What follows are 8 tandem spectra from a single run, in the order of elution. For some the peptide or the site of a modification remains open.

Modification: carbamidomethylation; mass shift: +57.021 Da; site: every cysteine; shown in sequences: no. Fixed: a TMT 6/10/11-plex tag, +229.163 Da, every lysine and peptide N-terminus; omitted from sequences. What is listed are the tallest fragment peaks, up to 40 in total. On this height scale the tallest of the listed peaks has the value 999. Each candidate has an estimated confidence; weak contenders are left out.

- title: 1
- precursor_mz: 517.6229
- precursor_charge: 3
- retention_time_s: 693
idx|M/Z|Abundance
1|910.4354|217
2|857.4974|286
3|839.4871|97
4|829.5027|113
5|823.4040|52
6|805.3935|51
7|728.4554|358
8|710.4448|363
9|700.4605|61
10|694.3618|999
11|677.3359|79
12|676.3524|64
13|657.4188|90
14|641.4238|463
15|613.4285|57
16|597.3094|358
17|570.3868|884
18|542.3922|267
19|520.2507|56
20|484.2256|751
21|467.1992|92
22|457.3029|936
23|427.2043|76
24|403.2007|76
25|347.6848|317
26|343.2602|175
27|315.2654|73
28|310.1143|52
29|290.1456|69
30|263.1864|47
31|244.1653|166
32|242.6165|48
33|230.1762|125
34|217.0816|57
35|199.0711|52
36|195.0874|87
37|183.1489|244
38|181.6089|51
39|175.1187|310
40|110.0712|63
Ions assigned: 110.0712 (imm(H)) | 175.1187 (y1) | 195.0874 (GH internal) | 199.0711 (SE-H2O internal) | 217.0816 (SE internal) | 242.6165 (y4++) | 290.1456 (y2) | 310.1143 (GHD internal) | 347.6848 (y6++) | 403.2007 (y7-H2O++) | 427.2043 (y3) | 467.1992 (y4-NH3) | 484.2256 (y4) | 520.2507 (PIGHD internal) | 597.3094 (y5) | 641.4238 (b4) | 676.3524 (y6-H2O) | 677.3359 (y6-NH3) | 694.3618 (y6) | 710.4448 (b5-H2O) | 728.4554 (b5) | 805.3935 (y7-H2O) | 823.4040 (y7) | 829.5027 (a6) | 839.4871 (b6-H2O) | 857.4974 (b6) | 910.4354 (y8)
Sequence: INLASEPIGHDR (prob. 99%)
Intensity explained: 64%
Precursor neutral mass: 1549.847 Da
Cleavage: one end was not made by the enzyme
Residues whose order the peaks leave open: I1-A4

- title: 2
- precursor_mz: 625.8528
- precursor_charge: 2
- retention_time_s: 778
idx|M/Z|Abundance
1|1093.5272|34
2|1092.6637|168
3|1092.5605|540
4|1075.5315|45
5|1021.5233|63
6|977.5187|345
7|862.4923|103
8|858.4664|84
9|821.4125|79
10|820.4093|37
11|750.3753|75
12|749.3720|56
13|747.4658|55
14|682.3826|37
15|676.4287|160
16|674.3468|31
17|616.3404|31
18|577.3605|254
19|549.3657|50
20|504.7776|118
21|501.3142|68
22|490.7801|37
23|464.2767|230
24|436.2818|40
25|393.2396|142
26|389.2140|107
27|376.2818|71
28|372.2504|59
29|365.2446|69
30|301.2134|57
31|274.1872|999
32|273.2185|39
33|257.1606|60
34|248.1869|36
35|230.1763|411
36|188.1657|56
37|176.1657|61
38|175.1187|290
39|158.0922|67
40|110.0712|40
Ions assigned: 158.0922 (y1-NH3) | 175.1187 (y1) | 257.1606 (y2-NH3) | 274.1872 (y2) | 365.2446 (a1) | 389.2140 (y3) | 393.2396 (b1) | 436.2818 (a2) | 464.2767 (b2) | 549.3657 (a3) | 577.3605 (b3) | 674.3468 (y6) | 676.4287 (b4) | 747.4658 (b5) | 858.4664 (y8) | 862.4923 (b6) | 977.5187 (b7)
Sequence: YAIVAN[+0.9840]DVR (prob. 99%)
Intensity explained: 58%
Precursor neutral mass: 1249.691 Da
Residues whose order the peaks leave open: none

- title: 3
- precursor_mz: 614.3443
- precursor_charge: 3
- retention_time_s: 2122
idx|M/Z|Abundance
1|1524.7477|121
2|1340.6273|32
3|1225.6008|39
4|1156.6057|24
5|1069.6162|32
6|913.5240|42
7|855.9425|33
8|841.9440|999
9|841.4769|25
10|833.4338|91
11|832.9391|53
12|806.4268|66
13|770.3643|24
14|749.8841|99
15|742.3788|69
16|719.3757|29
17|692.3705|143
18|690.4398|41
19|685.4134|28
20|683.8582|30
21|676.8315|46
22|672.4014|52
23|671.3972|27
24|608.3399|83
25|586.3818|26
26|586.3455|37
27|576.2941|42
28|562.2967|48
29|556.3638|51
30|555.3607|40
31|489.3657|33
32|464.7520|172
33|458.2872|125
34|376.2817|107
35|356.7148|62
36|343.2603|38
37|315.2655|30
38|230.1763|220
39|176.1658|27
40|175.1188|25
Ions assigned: 315.2655 (a1) | 343.2603 (b1) | 376.2817 (y1) | 458.2872 (b2) | 464.7520 (y6++) | 489.3657 (y2) | 586.3455 (b3) | 586.3818 (y3-NH3) | 608.3399 (prec-H2O+++) | 683.8582 (y10-NH3++) | 685.4134 (b4) | 690.4398 (y4) | 692.3705 (y10++) | 749.8841 (y11++) | 841.4769 (y5) | 913.5240 (b6) | 1156.6057 (y8)
Sequence: IDQVVESESNLK plus a sodium ion in place of a proton (+21.982 Da), site not determined (prob. 90%)
Precursor neutral mass: 1840.011 Da

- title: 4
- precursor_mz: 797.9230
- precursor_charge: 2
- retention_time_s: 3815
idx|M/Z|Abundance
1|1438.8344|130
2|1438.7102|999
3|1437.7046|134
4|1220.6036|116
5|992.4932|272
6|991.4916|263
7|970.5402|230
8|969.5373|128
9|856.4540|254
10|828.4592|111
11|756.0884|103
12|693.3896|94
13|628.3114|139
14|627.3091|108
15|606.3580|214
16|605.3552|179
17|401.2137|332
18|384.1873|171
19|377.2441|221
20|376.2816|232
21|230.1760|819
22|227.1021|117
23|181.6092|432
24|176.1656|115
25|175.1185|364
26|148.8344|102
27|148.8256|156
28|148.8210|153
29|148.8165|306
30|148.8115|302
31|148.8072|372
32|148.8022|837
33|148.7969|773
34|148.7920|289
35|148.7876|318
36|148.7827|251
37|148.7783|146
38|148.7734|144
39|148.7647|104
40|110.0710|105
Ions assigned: 175.1185 (y1) | 384.1873 (y3-NH3) | 401.2137 (y3) | 605.3552 (b3) | 627.3091 (y5)
Sequence: FLDSYIPEPER (prob. 80%)
Precursor neutral mass: 1593.831 Da

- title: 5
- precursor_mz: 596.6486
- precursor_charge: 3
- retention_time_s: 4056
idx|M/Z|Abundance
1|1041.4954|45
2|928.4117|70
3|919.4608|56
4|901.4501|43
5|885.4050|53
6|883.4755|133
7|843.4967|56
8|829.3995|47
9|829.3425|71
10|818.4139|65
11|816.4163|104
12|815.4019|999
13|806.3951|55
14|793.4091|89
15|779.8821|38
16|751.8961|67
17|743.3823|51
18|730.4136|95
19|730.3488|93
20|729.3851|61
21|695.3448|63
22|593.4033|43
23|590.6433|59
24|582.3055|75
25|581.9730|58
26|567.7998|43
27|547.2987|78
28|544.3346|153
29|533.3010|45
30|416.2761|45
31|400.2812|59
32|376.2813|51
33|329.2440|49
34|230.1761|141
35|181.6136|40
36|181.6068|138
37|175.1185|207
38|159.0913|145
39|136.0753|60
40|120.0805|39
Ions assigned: 136.0753 (imm(Y)) | 159.0913 (imm(W)) | 175.1185 (y1) | 329.2440 (b1) | 416.2761 (b2) | 544.3346 (b3) | 590.6433 (prec-H2O+++) | 695.3448 (y5) | 730.3488 (y11++) | 730.4136 (b4) | 829.3425 (y6-NH3) | 843.4967 (b5) | 928.4117 (y7-NH3) | 1041.4954 (y8-NH3)
Sequence: VSQWLVEYTQQR with a sodium ion in place of a proton (+21.982 Da) (unlocalised) (prob. 90%)
Precursor neutral mass: 1786.924 Da

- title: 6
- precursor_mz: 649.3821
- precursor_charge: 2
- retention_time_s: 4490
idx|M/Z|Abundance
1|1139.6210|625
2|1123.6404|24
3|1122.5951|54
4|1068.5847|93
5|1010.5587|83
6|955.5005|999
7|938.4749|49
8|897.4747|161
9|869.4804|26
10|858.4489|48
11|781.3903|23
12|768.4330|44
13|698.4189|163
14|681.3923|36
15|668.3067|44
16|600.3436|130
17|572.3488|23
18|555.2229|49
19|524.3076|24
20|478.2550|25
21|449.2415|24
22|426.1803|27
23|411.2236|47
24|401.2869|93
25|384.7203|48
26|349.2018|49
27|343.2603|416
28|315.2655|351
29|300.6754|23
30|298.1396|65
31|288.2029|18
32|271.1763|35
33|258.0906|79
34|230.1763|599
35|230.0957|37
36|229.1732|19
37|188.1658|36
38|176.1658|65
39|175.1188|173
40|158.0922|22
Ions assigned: 158.0922 (y1-NH3) | 175.1188 (y1) | 230.0957 (PC-CO internal) | 258.0906 (PC internal) | 271.1763 (y2-NH3) | 288.2029 (y2) | 298.1396 (PAE internal) | 401.2869 (y3) | 411.2236 (PAEL internal) | 426.1803 (PCPA internal) | 478.2550 (y8++) | 524.3076 (PAELL internal) | 555.2229 (PCPAE internal) | 572.3488 (a3) | 600.3436 (b3) | 668.3067 (PCPAEL internal) | 681.3923 (y6-NH3) | 698.4189 (y6) | 768.4330 (b5) | 858.4489 (y7) | 869.4804 (a6) | 897.4747 (b6) | 938.4749 (y8-NH3) | 955.5005 (y8) | 1010.5587 (b7) | 1123.6404 (b8)
Sequence: LPCPAELLR (prob. 99%)
Intensity explained: 51%
Precursor neutral mass: 1296.750 Da
Cleavage: one end was not made by the enzyme
Residues whose order the peaks leave open: P4-A5

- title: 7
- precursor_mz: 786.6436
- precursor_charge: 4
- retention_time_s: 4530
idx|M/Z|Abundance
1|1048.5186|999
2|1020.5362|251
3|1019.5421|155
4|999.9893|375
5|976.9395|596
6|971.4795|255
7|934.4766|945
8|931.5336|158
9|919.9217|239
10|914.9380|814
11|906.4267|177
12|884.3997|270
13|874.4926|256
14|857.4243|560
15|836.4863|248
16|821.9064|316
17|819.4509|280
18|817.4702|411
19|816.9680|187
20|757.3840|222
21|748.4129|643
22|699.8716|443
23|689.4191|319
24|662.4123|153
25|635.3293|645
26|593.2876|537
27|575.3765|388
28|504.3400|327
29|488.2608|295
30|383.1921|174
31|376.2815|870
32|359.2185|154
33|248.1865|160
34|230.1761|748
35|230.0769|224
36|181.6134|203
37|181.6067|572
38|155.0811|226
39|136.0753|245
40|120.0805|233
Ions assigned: 120.0805 (imm(F)) | 155.0811 (PG internal) | 230.0769 (DN internal) | 359.2185 (b1) | 376.2815 (y1) | 383.1921 (PGID internal) | 488.2608 (b2) | 504.3400 (y2) | 575.3765 (y3) | 635.3293 (b3) | 689.4191 (y4) | 748.4129 (b4) | 757.3840 (y11++) | 819.4509 (b5) | 821.9064 (y12++) | 836.4863 (y5) | 857.4243 (y13++) | 906.4267 (y14-NH3++) | 914.9380 (y14++) | 934.4766 (b6) | 971.4795 (y15++) | 999.9893 (y16++) | 1048.5186 (b7)
Sequence: EEFLADNPGIDAEDANVQQFNAQK, carrying a sodium ion in place of a proton (+21.982 Da) at an undetermined site (prob. 90%)
Precursor neutral mass: 3142.545 Da

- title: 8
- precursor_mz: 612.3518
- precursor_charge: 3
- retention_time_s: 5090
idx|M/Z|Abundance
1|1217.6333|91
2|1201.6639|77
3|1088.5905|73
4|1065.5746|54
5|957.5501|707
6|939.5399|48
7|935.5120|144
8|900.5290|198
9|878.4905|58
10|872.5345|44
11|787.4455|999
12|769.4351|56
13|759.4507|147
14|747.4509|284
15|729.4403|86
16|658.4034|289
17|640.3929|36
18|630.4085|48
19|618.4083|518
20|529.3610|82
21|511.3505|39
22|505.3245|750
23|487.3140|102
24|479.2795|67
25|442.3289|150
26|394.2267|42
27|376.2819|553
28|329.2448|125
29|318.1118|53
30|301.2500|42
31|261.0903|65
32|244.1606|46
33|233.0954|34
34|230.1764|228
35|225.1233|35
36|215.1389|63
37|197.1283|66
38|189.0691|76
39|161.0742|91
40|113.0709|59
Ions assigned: 161.0742 (GM-CO internal) | 189.0691 (GM internal) | 233.0954 (ME-CO internal) | 244.1606 (y2-H2O++) | 261.0903 (ME internal) | 301.2500 (a1) | 318.1118 (GME internal) | 329.2448 (b1) | 376.2819 (y1) | 442.3289 (b2) | 487.3140 (y2-H2O) | 505.3245 (y2) | 511.3505 (b3-H2O) | 529.3610 (b3) | 618.4083 (y3) | 630.4085 (a4) | 640.3929 (b4-H2O) | 658.4034 (b4) | 729.4403 (y4-H2O) | 747.4509 (y4) | 759.4507 (a5) | 769.4351 (b5-H2O) | 787.4455 (b5) | 872.5345 (a6) | 878.4905 (y5) | 900.5290 (b6) | 935.5120 (y6) | 939.5399 (b7-H2O) | 957.5501 (b7) | 1088.5905 (b8) | 1217.6333 (b9)
Sequence: VISEEIGMELEK (prob. 99%)
Intensity explained: 90%
Precursor neutral mass: 1834.034 Da
Cleavage: one end was not made by the enzyme
Residues whose order the peaks leave open: none

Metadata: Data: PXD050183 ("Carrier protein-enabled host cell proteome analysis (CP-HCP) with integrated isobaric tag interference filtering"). The sample is from Escherichia coli. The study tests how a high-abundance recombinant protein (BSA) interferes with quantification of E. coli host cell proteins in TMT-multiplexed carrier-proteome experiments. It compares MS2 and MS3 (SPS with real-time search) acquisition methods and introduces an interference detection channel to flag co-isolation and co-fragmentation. Recorded for this sample: strain: DH5-alpha; material: cell lysate digest; medium: LB broth. The sample was digested using trypsin. The mass spectrometer used was Orbitrap Fusion, with HCD as the fragmentation method.